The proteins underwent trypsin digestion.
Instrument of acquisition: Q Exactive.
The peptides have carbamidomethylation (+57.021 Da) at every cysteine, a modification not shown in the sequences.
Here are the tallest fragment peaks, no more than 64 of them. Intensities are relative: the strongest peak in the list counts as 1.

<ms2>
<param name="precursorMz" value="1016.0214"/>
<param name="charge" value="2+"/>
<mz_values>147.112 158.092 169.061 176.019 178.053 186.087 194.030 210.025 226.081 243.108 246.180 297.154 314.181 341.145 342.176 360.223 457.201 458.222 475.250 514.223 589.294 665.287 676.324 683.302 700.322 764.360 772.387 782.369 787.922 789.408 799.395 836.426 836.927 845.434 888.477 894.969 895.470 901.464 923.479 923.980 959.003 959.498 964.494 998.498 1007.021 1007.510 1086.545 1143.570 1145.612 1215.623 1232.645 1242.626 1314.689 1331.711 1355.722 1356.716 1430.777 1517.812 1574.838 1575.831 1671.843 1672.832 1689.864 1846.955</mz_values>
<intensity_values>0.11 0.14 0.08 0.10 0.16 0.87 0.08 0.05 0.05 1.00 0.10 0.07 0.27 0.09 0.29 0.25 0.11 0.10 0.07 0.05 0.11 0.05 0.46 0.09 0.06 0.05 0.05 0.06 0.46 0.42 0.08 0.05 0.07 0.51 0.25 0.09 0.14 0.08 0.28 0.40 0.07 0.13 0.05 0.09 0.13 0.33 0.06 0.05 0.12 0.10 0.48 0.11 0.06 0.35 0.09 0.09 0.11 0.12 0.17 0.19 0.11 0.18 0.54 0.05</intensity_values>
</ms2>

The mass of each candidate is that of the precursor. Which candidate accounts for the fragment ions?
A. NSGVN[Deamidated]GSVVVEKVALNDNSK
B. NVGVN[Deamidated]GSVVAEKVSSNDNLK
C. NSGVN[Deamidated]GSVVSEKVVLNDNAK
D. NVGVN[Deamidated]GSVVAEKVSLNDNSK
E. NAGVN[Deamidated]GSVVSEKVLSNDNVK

The answer is E.

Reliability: confident
Assigned peaks: y_1+ +K at 147.11; y_2+ +V at 246.18; y_3+ +N at 360.22; y_4+ +D at 475.25; y_5+ +N at 589.29; y_6+ +S at 676.32; y_7+ +L at 789.41; y_8+ +V at 888.48; y_10+ +EK at 1145.61; y_11+ +S at 1232.65; y_12+ +V at 1331.71; y_13+ +V at 1430.78; y_14+ +S at 1517.81; y_15+ +G at 1574.84; y_15++ at 787.92; y_16+ +N[Deamidated] at 1689.86; y_16++ at 845.43; y_17++ +V at 894.97; y_18++ +G at 923.48; y_19++ +A at 959.00; b_2+ +NA at 186.09; b_3+ +G at 243.11; b_4+ +V at 342.18; b_5+ +N[Deamidated] at 457.20; b_6+ +G at 514.22; b_8+ +SV at 700.32; b_9+ +V at 799.40; b_12+ +SEK at 1143.57; b_13+ +V at 1242.63; b_14+ +L at 1355.72; y_4-NH3+ at 458.22; y_7-NH3+ at 772.39; y_11-NH3+ at 1215.62; y_12-NH3+ at 1314.69; y_16-NH3+ at 1672.83; y_16-NH3++ at 836.93; b_2-NH3+ at 169.06; b_3-NH3+ at 226.08; b_8-NH3+ at 683.30; b_9-NH3+ at 782.37; a_2+ at 158.09; a_4+ at 314.18; prec-H2O++ at 1007.02; prec-NH3++ at 1007.51; y_17++ iso1 at 895.47; y_18++ iso1 at 923.98; y_19++ iso1 at 959.50; b_14+ iso1 at 1356.72; y_15+ iso1 at 1575.83